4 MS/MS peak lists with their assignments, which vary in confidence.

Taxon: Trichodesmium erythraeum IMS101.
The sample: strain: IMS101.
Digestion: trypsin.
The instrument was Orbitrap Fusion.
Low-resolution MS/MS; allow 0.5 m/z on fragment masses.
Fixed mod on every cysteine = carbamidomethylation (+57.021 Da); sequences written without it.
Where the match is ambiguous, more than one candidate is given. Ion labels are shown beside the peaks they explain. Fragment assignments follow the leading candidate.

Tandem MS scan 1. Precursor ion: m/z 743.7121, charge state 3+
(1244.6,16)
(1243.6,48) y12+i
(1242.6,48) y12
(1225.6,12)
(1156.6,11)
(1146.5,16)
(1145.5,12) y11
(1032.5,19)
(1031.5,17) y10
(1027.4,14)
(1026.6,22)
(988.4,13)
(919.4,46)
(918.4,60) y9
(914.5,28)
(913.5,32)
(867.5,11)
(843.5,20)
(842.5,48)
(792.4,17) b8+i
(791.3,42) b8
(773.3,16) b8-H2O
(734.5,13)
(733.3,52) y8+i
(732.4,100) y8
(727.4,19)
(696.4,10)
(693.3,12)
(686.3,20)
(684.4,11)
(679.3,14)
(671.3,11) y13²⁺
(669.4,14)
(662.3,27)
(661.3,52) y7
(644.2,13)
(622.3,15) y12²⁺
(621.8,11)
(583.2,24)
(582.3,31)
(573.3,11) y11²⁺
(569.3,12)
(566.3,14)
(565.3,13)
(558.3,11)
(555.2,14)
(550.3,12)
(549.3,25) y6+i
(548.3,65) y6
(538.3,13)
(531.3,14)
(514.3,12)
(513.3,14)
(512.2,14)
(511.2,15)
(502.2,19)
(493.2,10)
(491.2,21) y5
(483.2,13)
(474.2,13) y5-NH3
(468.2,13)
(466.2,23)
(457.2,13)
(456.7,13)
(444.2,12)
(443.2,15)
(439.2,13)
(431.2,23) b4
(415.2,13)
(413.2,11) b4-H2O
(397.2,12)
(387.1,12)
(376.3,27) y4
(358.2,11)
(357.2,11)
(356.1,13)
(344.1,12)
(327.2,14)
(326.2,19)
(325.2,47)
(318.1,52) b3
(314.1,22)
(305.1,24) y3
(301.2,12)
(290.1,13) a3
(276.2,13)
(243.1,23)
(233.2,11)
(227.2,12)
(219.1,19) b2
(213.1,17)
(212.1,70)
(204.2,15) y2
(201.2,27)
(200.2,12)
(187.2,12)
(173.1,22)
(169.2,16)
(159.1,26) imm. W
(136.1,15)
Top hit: M[Oxidation]AVLSSGEPVPNLWAIGDATGK
Reliability: 99%
From protein: Dihydrolipoyl dehydrogenase (Tery_3171, Q10ZM5)
Species: Trichodesmium erythraeum
Observed mass: 2228.114 Da

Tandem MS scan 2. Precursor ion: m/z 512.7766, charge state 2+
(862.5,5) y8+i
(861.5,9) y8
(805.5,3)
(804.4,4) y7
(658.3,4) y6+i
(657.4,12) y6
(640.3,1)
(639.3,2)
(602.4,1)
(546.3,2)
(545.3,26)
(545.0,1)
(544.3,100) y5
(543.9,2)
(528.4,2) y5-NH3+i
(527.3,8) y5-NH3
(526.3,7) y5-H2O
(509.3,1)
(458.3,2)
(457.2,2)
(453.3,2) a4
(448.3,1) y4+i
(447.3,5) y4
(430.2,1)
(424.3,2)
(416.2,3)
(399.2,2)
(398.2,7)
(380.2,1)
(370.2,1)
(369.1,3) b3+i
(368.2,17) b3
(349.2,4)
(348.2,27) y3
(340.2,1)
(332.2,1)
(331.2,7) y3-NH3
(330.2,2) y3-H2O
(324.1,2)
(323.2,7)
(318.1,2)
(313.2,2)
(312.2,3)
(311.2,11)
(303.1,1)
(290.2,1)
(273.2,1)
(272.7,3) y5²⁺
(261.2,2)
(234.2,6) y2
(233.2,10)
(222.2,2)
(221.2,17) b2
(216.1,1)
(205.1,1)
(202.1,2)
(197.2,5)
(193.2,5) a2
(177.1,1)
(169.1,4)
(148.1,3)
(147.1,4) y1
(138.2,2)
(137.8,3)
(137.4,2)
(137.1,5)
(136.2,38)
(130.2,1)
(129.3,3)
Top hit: YGFIPVNSK
Reliability: 99%
From protein: Dihydrolipoyl dehydrogenase (Tery_3171, Q10ZM5)
Species: Trichodesmium erythraeum
Observed mass: 1023.539 Da

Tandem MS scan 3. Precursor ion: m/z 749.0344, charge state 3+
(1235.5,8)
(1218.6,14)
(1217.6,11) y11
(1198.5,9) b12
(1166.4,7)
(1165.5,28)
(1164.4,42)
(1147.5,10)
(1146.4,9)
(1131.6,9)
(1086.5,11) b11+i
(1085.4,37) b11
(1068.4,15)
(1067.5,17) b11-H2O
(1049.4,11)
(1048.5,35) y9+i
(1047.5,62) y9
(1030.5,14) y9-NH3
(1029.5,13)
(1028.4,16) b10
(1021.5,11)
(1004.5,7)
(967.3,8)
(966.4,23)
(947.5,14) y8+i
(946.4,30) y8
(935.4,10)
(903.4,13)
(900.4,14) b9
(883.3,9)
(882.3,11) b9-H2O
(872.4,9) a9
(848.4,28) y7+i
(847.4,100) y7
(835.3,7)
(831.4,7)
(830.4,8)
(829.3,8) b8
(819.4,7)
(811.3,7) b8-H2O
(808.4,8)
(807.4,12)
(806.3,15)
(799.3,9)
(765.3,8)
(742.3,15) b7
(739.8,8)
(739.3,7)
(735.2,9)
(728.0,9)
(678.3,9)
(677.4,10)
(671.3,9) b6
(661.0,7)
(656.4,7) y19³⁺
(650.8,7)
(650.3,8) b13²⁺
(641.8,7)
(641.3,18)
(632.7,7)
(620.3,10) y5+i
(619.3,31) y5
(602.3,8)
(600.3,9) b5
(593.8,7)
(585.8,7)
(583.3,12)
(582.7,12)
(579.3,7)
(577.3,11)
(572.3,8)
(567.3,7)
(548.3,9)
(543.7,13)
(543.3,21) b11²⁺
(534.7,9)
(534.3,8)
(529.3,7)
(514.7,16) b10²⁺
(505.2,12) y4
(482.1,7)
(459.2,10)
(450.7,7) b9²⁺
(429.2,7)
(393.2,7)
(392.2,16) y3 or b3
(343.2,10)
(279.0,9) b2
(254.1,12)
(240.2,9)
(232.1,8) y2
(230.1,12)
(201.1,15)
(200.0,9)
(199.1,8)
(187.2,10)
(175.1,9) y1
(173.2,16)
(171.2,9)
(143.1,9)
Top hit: MM[Oxidation]LAHAASAQGITVVENICGR
Reliability: 55%
Other contenders: M[Oxidation]MLAHAASAQGITVVENICGR (45%)
From protein: Dihydrolipoyl dehydrogenase (Tery_3171, Q10ZM5)
Species: Trichodesmium erythraeum
Observed mass: 2244.081 Da

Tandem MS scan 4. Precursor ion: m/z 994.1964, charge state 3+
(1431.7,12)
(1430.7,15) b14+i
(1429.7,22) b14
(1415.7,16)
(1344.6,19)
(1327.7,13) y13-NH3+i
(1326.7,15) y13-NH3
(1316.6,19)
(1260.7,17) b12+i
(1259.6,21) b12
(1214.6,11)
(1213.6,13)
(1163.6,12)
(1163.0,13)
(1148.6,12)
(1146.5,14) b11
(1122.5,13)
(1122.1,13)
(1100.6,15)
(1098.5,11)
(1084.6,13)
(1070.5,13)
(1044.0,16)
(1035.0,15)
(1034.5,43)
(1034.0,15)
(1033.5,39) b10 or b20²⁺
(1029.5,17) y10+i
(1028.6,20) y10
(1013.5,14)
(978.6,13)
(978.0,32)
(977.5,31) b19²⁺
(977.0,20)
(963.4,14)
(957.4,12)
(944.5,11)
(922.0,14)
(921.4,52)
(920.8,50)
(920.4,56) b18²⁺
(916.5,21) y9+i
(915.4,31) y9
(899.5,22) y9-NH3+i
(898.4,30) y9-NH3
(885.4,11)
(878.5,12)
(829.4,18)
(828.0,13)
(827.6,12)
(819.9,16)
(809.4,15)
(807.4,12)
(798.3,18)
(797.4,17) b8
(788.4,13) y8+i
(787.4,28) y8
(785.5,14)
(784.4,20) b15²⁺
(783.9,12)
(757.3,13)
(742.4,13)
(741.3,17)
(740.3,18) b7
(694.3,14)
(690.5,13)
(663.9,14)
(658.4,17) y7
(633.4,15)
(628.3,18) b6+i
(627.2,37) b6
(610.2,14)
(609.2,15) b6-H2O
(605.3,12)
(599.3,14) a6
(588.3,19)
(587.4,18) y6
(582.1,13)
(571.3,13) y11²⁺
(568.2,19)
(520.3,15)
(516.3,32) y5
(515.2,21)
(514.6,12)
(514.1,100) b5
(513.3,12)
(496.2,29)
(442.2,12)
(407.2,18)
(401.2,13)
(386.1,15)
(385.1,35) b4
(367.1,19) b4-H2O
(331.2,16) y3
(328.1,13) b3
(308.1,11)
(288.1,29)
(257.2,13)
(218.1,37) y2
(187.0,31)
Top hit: [Gln->pyro-Glu]-QDTGELLGVHIIGLHASDLIQEAANAIAK
Reliability: 99%
From protein: Dihydrolipoyl dehydrogenase (Tery_3171, Q10ZM5)
Species: Trichodesmium erythraeum
Observed mass: 2979.567 Da